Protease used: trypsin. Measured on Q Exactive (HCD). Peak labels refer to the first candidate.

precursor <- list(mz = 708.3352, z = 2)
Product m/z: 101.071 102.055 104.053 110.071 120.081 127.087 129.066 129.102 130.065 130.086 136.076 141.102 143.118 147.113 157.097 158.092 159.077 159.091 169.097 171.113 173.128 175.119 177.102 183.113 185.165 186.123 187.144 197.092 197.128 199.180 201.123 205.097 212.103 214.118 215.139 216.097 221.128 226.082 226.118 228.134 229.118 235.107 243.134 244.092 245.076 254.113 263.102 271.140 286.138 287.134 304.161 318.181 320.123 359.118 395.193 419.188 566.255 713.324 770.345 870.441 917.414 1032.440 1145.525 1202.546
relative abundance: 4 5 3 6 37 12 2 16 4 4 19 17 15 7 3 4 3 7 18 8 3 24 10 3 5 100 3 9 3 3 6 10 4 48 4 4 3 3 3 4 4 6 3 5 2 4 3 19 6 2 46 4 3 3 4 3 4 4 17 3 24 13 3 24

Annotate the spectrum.
175.119 y1 +R; 304.161 y2 +E; 419.188 y3 +D; 566.255 y4 +F; 713.324 y5 +F; 770.345 y6 +G; 917.414 y7 +F; 1032.440 y8 +D; 1145.525 y9 +L; 1202.546 y10 +G; 214.118 b2 +NV; 271.140 b3 +G; 158.092 y1-17; 287.134 y2-17; 197.092 b2-17; 254.113 b3-17; 186.123 a2; 129.102 internal-VG-28; 143.118 internal-GL-28; 157.097 internal-VG; 171.113 internal-GL; 177.102 internal-FG-28; 201.123 internal-LD-28; 205.097 internal-FG; 229.118 internal-LD; 235.107 internal-DF-28; 245.076 internal-DE; 263.102 internal-DF; 286.138 internal-GLD; 320.123 internal-DFG; 102.055 E immonium; 120.081 F immonium

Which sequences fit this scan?
NVGLDFGFFDER
How sure: 99%

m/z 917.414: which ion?
That's y7 at m/z 917.414, in other words the last 7 residues (FGFFDER), charge 1+.

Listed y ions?
y1, y2, y3, y4, y5, y6, y7, y8, y9 and y10.